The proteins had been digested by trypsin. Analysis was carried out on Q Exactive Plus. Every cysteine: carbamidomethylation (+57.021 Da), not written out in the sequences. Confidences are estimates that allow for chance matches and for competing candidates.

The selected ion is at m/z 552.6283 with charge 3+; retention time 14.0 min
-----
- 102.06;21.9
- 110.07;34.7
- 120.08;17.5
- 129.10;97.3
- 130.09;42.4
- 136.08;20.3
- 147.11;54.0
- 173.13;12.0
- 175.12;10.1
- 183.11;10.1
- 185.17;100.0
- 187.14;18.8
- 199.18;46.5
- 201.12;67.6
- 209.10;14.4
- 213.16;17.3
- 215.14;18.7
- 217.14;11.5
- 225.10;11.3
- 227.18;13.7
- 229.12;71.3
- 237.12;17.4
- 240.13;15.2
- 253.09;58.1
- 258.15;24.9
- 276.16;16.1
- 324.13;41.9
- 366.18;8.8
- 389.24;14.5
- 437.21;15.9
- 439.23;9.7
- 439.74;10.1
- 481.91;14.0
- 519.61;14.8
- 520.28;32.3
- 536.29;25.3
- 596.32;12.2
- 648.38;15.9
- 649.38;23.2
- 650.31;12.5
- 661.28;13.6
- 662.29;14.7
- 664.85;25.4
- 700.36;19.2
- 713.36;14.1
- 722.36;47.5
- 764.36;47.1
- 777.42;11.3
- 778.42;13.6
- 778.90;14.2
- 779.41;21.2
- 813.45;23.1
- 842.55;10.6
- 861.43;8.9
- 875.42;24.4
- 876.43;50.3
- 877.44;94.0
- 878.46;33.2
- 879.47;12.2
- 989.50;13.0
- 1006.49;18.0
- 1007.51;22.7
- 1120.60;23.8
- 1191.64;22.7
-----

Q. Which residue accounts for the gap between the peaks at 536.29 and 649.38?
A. The gap amounts to 113.09; the matching residue is leucine or isoleucine (L/I) at residue mass 113.08.

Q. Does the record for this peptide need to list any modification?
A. Negative.

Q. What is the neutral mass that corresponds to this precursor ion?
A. 1654.863 Da, where the mass equals 3 times (m/z − 1.00728).

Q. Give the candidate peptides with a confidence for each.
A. VIDHAIETEKMIEK, probability 99%

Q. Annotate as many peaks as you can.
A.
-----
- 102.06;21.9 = imm E
- 110.07;34.7 = imm H
- 120.08;17.5 = unassigned
- 129.10;97.3 = y1-18
- 130.09;42.4 = y1-17
- 136.08;20.3 = unassigned
- 147.11;54.0 = y1
- 173.13;12.0 = unassigned
- 175.12;10.1 = unassigned
- 183.11;10.1 = unassigned
- 185.17;100.0 = a2
- 187.14;18.8 = unassigned
- 199.18;46.5 = unassigned
- 201.12;67.6 = int(ID-28)
- 209.10;14.4 = int(HA)
- 213.16;17.3 = b2
- 215.14;18.7 = unassigned
- 217.14;11.5 = unassigned
- 225.10;11.3 = int(DH-28)
- 227.18;13.7 = unassigned
- 229.12;71.3 = int(ID)
- 237.12;17.4 = unassigned
- 240.13;15.2 = unassigned
- 253.09;58.1 = int(DH)
- 258.15;24.9 = y2-18
- 276.16;16.1 = y2
- 324.13;41.9 = int(DHA)
- 366.18;8.8 = int(IDH)
- 389.24;14.5 = y3
- 437.21;15.9 = unassigned
- 439.23;9.7 = unassigned
- 439.74;10.1 = y7^2
- 481.91;14.0 = y12^3
- 519.61;14.8 = y13^3
- 520.28;32.3 = y4
- 536.29;25.3 = b5
- 596.32;12.2 = y10^2
- 648.38;15.9 = y5
- 649.38;23.2 = b6
- 650.31;12.5 = unassigned
- 661.28;13.6 = unassigned
- 662.29;14.7 = unassigned
- 664.85;25.4 = y11^2
- 700.36;19.2 = unassigned
- 713.36;14.1 = y12-18^2
- 722.36;47.5 = y12^2
- 764.36;47.1 = unassigned
- 777.42;11.3 = y6
- 778.42;13.6 = unassigned
- 778.90;14.2 = y13^2
- 779.41;21.2 = unassigned
- 813.45;23.1 = unassigned
- 842.55;10.6 = unassigned
- 861.43;8.9 = unassigned
- 875.42;24.4 = unassigned
- 876.43;50.3 = unassigned
- 877.44;94.0 = unassigned
- 878.46;33.2 = y7
- 879.47;12.2 = b8
- 989.50;13.0 = y8-18
- 1006.49;18.0 = unassigned
- 1007.51;22.7 = y8
- 1120.60;23.8 = y9
- 1191.64;22.7 = y10
-----